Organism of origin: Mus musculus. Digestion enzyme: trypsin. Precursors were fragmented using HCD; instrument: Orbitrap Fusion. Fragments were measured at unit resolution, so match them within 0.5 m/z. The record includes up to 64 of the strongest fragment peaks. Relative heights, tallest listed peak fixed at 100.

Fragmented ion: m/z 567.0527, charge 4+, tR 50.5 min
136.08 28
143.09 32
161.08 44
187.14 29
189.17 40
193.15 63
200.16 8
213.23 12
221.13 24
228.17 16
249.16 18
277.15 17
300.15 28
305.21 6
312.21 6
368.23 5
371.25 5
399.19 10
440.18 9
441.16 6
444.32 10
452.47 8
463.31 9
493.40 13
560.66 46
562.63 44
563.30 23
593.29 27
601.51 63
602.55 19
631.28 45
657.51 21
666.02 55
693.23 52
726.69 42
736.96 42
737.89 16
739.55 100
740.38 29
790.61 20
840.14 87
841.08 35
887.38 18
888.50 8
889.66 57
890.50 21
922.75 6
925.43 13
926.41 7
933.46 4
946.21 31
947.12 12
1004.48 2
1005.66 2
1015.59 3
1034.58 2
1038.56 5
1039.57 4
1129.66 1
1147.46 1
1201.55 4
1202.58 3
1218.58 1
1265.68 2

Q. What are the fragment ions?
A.
y3 +AKS	305.21
y8	887.38
y8^2	444.32
y9 +K	1015.59
y11 +HL	1265.68
y12^2 +W	726.69
y14^2 +VQ	840.14
y15^2 +V	889.66
y15^3	593.29
y16^2 +L	946.21
y16^3	631.28
y18^3 +GE	693.23
b2 +ST	189.17
b3-H2O	228.17
a2	161.08
y14^3 or b10-H2O^2	560.66
y13^2 or y7	790.61
precursor-H2O^4	562.63
y8 isotope	888.50

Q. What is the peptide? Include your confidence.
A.
1. STGELVVQWHLKPVEQEAKS | 99%